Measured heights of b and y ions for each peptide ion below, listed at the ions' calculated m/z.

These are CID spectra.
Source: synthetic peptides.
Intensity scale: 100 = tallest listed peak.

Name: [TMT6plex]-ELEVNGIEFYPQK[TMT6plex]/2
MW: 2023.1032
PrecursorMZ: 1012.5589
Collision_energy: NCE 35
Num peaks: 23
359.213 8 b1
376.276 14 y1
472.297 8 b2
504.334 3 y2
601.387 88 y3
700.408 23 b4
764.450 16 y4
776.914 1 y11 2+
814.451 12 b5
833.456 2 y12 2+
871.472 3 b6
911.519 15 y5
984.556 22 b7
1040.561 11 y6
1113.599 6 b8
1153.646 4 y7
1210.667 100 y8
1260.667 6 b9
1324.710 7 y9
1423.778 17 y10
1552.821 2 y11
1648.842 2 b12
1665.905 2 y12

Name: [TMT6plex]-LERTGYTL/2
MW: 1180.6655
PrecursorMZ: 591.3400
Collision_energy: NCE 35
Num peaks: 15
233.150 23 y2
343.254 25 b1
365.226 9 b4 2+
393.737 11 b5 2+
472.297 47 b2
475.269 28 b6 2+
525.793 100 b7 2+
554.282 3 y5
628.398 8 b3
710.383 40 y6
729.446 1 b4
786.467 4 b5
839.426 36 y7
949.530 14 b6
1050.578 3 b7

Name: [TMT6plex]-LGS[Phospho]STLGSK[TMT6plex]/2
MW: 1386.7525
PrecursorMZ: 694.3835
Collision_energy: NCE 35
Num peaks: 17
343.254 8 b1
376.276 8 y1
400.276 6 b2
463.308 7 y2
520.329 23 y3
523.260 8 y8 2+
567.274 5 b3
633.413 12 y4
654.306 100 b4
734.461 10 y5
755.354 2 b5
821.493 55 y6
868.438 4 b6
925.459 3 b7
988.491 2 y7
1012.491 1 b8
1045.513 3 y8

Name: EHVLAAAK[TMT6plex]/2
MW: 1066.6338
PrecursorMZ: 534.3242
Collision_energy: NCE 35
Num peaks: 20
240.134 1 b4 2+
267.109 11 b2
275.653 3 b5 2+
295.197 1 y4 2+
346.690 1 b7 2+
351.739 3 y5 2+
366.177 28 b3
376.276 57 y1
401.273 3 y6 2+
447.313 43 y2
469.803 18 y7 2+
479.261 22 b4
518.350 100 y3
550.298 25 b5
589.387 38 y4
621.336 25 b6
692.373 21 b7
702.471 40 y5
801.540 21 y6
938.598 3 y7

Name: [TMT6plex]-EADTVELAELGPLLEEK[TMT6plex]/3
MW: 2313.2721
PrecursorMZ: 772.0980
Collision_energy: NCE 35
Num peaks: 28
376.276 33 y1
430.250 3 b2
479.295 82 y6 2+
505.318 46 y2
507.805 29 y7 2+
545.277 1 b3
564.347 12 y8 2+
628.869 5 y9 2+
634.361 76 y3
646.325 1 b4
664.387 4 y10 2+
720.929 5 y11 2+
745.393 11 b5
747.445 28 y4
785.451 14 y12 2+
860.529 3 y5
874.436 13 b6
943.022 9 y15 2+
957.582 100 y6
978.541 3 y16 2+
987.520 18 b7
1014.603 83 y7
1058.557 12 b8
1127.687 8 y8
1187.599 14 b9
1256.730 3 y9
1300.683 30 b10
1357.705 37 b11

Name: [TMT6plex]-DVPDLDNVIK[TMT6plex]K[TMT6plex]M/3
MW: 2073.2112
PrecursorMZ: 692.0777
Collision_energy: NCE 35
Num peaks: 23
345.197 18 b1
432.791 3 y3 2+
444.266 15 b2
489.333 8 y4 2+
507.316 9 y2
538.867 6 y5 2+
595.888 100 y6 2+
653.402 3 y7 2+
656.345 34 b4
709.944 44 y8 2+
767.457 4 y9 2+
769.429 4 b5
784.458 11 b10 2+
815.984 37 y10 2+
864.574 10 y3
865.518 24 y11 2+
884.456 36 b6
963.087 1 b11 2+
977.658 8 y4
998.499 4 b7
1097.568 3 b8
1190.770 1 y6
1210.652 1 b9

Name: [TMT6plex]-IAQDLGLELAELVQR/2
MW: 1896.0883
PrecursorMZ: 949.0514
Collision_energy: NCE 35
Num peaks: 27
303.178 1 y2
343.254 16 b1
402.246 3 y3
414.291 15 b2
515.330 21 y4
542.350 14 b3
644.373 7 y5
657.377 97 b4
715.410 11 y6
742.409 2 y13 2+
770.461 23 b5
827.482 22 b6
828.494 30 y7
957.536 11 y8
1069.609 32 b8
1070.620 18 y9
1127.642 38 y10
1182.693 15 b9
1240.726 100 y11
1253.730 12 b10
1355.753 23 y12
1382.773 25 b11
1483.812 17 y13
1495.857 9 b12
1554.849 55 y14
1594.925 10 b13
1722.984 9 b14